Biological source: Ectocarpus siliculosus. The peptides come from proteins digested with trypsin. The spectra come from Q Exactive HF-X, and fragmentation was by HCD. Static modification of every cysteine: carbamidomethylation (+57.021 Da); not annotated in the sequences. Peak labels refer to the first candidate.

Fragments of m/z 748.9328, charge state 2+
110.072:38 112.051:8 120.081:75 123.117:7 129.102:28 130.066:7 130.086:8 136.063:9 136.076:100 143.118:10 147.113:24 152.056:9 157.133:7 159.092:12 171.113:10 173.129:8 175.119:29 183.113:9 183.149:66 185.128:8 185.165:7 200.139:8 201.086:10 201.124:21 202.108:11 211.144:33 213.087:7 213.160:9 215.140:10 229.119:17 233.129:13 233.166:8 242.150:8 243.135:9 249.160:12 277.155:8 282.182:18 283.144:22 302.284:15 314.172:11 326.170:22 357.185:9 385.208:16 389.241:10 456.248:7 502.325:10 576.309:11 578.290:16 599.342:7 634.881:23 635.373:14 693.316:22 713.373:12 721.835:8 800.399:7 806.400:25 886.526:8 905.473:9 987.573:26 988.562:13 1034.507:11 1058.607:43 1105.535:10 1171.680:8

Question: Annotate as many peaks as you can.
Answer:
y1: 147.11
y3: 389.24
y4: 502.33
y8: 886.53
y9: 987.57
y10: 1058.61
y11: 1171.68
y12++: 634.88
b2: 229.12
b3: 326.17
y1-H2O: 129.10
y1-NH3: 130.09
a2: 201.12
int(PIA): 282.18
int(EAL): 314.17
int(EALA): 385.21

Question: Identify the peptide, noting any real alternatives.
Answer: LDPIATEALAILEK (prob. 99%)

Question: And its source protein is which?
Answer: Myosin motor domain-containing protein (Esi_0621_0006, D7G548), residues 735 to 748.

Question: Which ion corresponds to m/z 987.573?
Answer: The ion y9 accounts for m/z 987.573: the last 9 residues (TEALAILEK), charge 1+.

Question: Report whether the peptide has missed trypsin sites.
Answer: Count: 0.

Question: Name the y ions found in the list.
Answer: y1, y3, y4, y8, y9, y10, y11 and y12.